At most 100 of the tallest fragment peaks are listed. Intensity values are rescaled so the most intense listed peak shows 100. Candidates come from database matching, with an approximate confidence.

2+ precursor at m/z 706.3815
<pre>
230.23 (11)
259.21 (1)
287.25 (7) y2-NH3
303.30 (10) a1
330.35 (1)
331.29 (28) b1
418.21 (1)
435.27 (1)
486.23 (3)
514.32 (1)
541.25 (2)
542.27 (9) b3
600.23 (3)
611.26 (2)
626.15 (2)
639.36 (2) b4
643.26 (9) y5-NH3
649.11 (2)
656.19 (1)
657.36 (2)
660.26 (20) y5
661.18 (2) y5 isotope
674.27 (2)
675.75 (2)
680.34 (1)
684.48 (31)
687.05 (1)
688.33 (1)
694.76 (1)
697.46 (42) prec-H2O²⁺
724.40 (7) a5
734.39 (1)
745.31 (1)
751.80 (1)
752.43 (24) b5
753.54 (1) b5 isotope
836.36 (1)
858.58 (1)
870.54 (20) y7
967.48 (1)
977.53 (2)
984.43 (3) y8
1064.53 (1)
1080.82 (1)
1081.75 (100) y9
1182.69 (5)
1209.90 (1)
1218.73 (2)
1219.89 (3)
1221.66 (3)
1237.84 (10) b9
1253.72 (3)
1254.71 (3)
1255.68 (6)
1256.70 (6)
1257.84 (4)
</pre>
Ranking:
  [TMT6plex]-TPNPIPQMER | confident, 99%
Mods: a TMT 6/10/11-plex tag on the N-terminus
Theoretical neutral mass: 1410.7492 Da
Protein's organism: Paratrimastix pyriformis
Precursor neutral mass: 1410.748 Da

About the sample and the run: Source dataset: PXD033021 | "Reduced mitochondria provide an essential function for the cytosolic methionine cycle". Sample organism: Paratrimastix pyriformis. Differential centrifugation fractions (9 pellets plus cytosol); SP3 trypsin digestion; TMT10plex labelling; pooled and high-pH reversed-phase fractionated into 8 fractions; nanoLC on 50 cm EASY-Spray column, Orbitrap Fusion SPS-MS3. Cleavage enzyme: trypsin. Spectra were recorded on Orbitrap Fusion using CID fragmentation. Fragment m/z values are accurate only to about 0.5.